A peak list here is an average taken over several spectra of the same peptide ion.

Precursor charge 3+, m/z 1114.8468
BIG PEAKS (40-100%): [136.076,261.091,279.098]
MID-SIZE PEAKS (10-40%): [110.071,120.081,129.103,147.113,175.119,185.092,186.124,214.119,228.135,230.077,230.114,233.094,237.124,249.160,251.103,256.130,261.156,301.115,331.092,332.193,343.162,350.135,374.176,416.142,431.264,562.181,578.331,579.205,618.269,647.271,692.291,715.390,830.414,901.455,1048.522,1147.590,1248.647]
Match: YDANN[+0.9840]IYLATTYSETQNMTVFADHFVANK
Conf.: 60%
Next best: YDAN[+0.9840]NIYLATTYSETQNMTVFADHFVANK, probability 40%
Protein match: Putative outer membrane porin protein NmpC (nmpC, P21420)
Position in protein: 247-275
Protein's organism: Escherichia coli
Fragment matches, assuming the first:
110.07 → immonium H
120.08 → immonium F
129.10 → y1-18
136.08 → immonium Y
147.11 → y1
230.08 → internal NN[+0.9840]
230.11 → internal TQ
233.09 → internal MT
251.10 → a2
261.09 → b2-18
261.16 → y2
279.10 → b2
301.12 → internal DAN
332.19 → y3
343.16 → internal NN[+0.9840]I
350.14 → b3
416.14 → internal DANN[+0.9840]
431.26 → y4
562.18 → b5-17
578.33 → y5
579.21 → b5
692.29 → b6
715.39 → y6
830.41 → y7
901.46 → y8
1048.52 → y9
1147.59 → y10
1248.65 → y11

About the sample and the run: Sample from Escherichia coli. These are HCD spectra.